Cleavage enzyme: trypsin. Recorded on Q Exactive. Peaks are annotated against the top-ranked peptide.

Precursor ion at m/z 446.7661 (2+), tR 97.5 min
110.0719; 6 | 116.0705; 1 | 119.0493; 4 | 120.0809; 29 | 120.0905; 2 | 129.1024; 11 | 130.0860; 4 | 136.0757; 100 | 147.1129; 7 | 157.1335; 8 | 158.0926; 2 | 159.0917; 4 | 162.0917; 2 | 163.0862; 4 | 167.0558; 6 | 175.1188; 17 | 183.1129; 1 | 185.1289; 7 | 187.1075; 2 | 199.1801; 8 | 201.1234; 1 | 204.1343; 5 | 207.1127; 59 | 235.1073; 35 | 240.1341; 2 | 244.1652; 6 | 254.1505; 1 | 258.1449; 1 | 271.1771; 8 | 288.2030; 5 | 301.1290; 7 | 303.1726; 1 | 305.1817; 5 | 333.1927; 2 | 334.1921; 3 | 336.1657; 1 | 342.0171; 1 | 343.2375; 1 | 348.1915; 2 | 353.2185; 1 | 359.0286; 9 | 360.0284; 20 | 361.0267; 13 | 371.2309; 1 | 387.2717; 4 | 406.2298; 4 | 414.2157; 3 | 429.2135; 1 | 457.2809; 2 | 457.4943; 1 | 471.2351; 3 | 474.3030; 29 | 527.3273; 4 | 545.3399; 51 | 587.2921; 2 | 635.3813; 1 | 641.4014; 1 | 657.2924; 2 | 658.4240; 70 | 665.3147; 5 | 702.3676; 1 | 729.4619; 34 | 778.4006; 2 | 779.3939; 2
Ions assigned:
175.1188,y1
288.2030,y2
387.2717,y3
474.3030,y4
545.3399,y5
658.4240,y6
729.4619,y7
235.1073,b2
348.1915,b3
158.0926,y1-NH3
271.1771,y2-NH3
457.2809,y4-NH3
527.3273,y5-H2O
641.4014,y6-NH3
207.1127,a2
157.1335,internal-AL-CO
185.1289,internal-AL
187.1075,internal-SV
240.1341,internal-ASV-H2O
258.1449,internal-ASV
371.2309,internal-LASV
136.0757,immonium Y
Proposed peptide: YALASVLR, 99%
Monoisotopic mass: 891.5178 Da
Cleavages seen: 7 of 7
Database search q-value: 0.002
From protein: ARM repeat superfamily protein (SHCRBa_008_B11_R_180, A0A059PZP2)
Order not fixed by the main ion series: none
Likely also present: YHLGLSNFTTGK, charge 3, m/z 446.57; its peaks: y1 147.1129, y2 204.1343, b2 301.1290, y3 305.1817, y4 406.2298, b3 414.2157, b4 471.2351